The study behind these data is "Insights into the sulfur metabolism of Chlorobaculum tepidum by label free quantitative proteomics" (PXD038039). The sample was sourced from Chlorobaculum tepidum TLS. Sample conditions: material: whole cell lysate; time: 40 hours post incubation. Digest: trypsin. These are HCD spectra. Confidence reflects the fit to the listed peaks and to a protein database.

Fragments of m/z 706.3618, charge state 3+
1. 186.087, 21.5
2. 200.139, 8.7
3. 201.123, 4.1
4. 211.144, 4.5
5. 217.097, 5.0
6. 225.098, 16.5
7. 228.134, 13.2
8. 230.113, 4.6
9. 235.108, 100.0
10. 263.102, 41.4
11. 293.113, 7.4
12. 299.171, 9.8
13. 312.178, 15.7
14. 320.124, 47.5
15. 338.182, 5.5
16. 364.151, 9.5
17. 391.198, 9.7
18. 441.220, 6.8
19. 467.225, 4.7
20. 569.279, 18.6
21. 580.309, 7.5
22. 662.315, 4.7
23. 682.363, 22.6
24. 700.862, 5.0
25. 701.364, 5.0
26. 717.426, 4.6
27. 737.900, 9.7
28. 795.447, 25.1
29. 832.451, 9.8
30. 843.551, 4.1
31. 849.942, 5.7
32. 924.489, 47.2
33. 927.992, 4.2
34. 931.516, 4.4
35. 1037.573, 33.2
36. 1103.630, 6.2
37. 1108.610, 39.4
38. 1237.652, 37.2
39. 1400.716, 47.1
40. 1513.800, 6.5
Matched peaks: a2 at 235.108 | b3 at 320.124 | y7 at 924.489 | y11 at 1400.716 | b2 at 263.102 | y9 at 1108.610 | y10 at 1237.652 | y8 at 1037.573 | y6 at 795.447 | y5 at 682.363 | int(AN) at 186.087 | y4 at 569.279 | y2 at 312.178 | int(NI) at 228.134 | int(ANI) at 299.171 | int(NIY) at 391.198 | int(YEA) at 364.151 | int(NI-CO) at 200.139 | int(YE) at 293.113 | y3 at 441.220 | y12 at 1513.800 | y14 2+ at 849.942 | y11 2+ 13C at 701.364 | y11 2+ at 700.862 | y16 2+ at 927.992
First choice: DFGVANIYEAIELLQEHR (prob. 0.99)
Modified residues: none | Chemical formula: C95H145N25O30 | Precursor mass error: +2.2 ppm | Bonds covered: 14 of 17 | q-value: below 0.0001 | Species: Chlorobaculum tepidum | Measured neutral mass: 2116.064 Da